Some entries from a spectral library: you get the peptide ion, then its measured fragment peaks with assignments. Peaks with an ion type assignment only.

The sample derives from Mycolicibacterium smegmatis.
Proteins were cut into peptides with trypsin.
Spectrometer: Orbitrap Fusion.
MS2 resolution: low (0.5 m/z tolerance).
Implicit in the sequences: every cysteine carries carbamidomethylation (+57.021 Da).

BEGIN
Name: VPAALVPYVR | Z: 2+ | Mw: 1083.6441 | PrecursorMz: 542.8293
|Ion m/z|int|annotation|
|:-:|:-:|:-:|
|136.03|14.09|immonium Y|
|157.14|27.57|y1-H2O|
|169.12|53.75|a2|
|175.05|89.07|y1|
|197.13|24.30|b2|
|240.16|57.37|a3|
|268.15|25.00|b3|
|274.22|15.90|y2|
|311.22|18.24|a4|
|339.15|22.69|b4|
|424.32|12.52|a5|
|452.21|29.04|b5|
|493.33|38.20|y9^2+|
|633.43|52.26|y5|
|634.34|19.71|y5 M+1|
|746.52|64.88|y6|
|817.52|93.08|y7|
|818.49|21.73|y7 M+1|
|888.55|100.00|y8|
|889.55|23.27|y8 M+1|
END
Certainty: 99%

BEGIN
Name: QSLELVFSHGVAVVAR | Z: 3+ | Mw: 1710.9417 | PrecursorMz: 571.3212
|Ion m/z|int|annotation|
|:-:|:-:|:-:|
|120.23|10.57|immonium F|
|158.08|12.08|y1-NH3|
|175.08|32.06|y1|
|198.15|23.43|b2-H2O|
|246.27|11.43|y2|
|345.28|47.83|y3|
|404.90|72.22|y8^2+|
|441.18|23.45|b4-NH3|
|444.37|17.15|y4|
|448.43|31.35|y9^2+|
|512.48|16.54|b9-H2O^2+|
|515.35|41.16|y5|
|516.28|11.08|y5 M+1|
|521.96|50.54|y10^2+|
|565.36|22.81|precursor-H2O^3+|
|614.44|20.14|y6|
|671.45|100.00|y7|
|672.41|24.55|y7 M+1|
|692.55|15.14|y13^2+|
|749.11|10.14|y14^2+|
|808.51|23.93|y8|
|809.35|11.71|y8 M+1|
|895.50|29.57|y9|
|896.58|9.52|y9 M+1|
|1042.58|33.50|y10|
|1043.52|12.21|y10 M+1|
END
Certainty: 99%

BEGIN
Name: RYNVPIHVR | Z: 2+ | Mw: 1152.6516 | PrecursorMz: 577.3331
|Ion m/z|int|annotation|
|:-:|:-:|:-:|
|129.06|6.21|a1|
|175.13|100.00|y1|
|257.13|9.12|y2-NH3|
|274.23|14.39|y2|
|303.11|9.63|b2-NH3|
|320.21|4.50|b2|
|394.27|19.73|y3-NH3|
|411.16|9.34|y3|
|417.15|11.50|b3-NH3|
|440.68|58.03|b7^2+|
|533.27|18.32|b4|
|621.42|36.82|y5|
|622.46|9.47|y5 M+1|
|630.41|5.57|b5|
|720.56|12.20|y6|
|721.45|4.50|y6 M+1|
|726.35|13.06|b6-NH3|
|743.44|68.98|b6|
|744.33|15.32|b6 M+1|
|834.47|14.86|y7|
|852.46|5.85|a7|
|863.45|11.18|b7-NH3|
|880.44|30.65|b7|
|881.47|10.27|b7 M+1|
|951.65|34.43|a8|
|979.56|26.11|b8|
|997.58|29.69|y8|
|998.52|5.88|y8 M+1|
END
Certainty: 99%

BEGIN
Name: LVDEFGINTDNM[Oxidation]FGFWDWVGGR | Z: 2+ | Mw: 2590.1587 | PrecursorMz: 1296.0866
|Ion m/z|int|annotation|
|:-:|:-:|:-:|
|158.10|10.30|y1-NH3|
|159.11|17.03|immonium W|
|175.11|21.95|y1|
|185.12|34.45|a2|
|213.10|15.76|b2|
|215.13|12.05|y2-NH3|
|232.15|12.95|y2|
|289.16|100.00|y3|
|328.21|23.32|b3|
|388.18|32.47|y4|
|389.27|12.21|y4 M+1|
|457.25|26.54|b4|
|574.28|87.35|y5|
|575.26|14.58|y5 M+1|
|643.32|8.86|b6-H2O|
|661.27|12.49|b6|
|689.35|36.52|y6|
|690.30|14.58|y6 M+1|
|746.32|10.19|a7|
|875.44|44.58|y7|
|1022.39|12.43|y8|
|1079.52|36.08|y9|
|1080.40|18.10|y9 M+1|
|1226.52|15.17|y10|
END
Certainty: 99%

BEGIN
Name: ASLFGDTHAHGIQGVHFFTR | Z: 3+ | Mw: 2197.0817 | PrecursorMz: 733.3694
|Ion m/z|int|annotation|
|:-:|:-:|:-:|
|120.19|19.34|immonium F|
|159.06|45.19|b2|
|175.06|52.07|y1|
|254.08|100.00|b3-H2O|
|354.12|21.48|y5^2+|
|502.99|27.18|y13^3+|
|570.27|44.07|y4|
|581.79|27.23|y10^2+|
|604.24|29.64|b12^2+|
|649.92|27.71|y11^2+|
|685.42|24.36|y12^2+|
|804.87|34.12|y14^2+|
|890.63|31.81|y16^2+|
|964.35|77.92|y17^2+|
|991.48|29.01|y8|
|1003.50|38.88|b19-H2O^2+|
|1161.62|52.99|y10|
|1162.49|34.28|y10 M+1|
|1298.70|29.20|y11|
END
Certainty: 99%

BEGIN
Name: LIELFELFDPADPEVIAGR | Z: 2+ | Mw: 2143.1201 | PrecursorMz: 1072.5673
|Ion m/z|int|annotation|
|:-:|:-:|:-:|
|175.18|18.02|y1|
|199.25|28.86|a2|
|215.07|6.60|y2-NH3|
|227.19|31.23|b2|
|232.14|11.77|y2|
|286.08|7.46|y3-NH3|
|303.20|12.62|y3|
|356.19|36.72|b3|
|416.24|9.05|y4|
|469.26|11.48|b4|
|515.30|9.74|y5|
|616.30|15.70|b5|
|741.46|100.00|y7|
|745.45|8.85|b6|
|1024.56|53.22|y10|
|1139.57|13.49|y11|
|1286.73|7.40|y12|
END
Certainty: 99%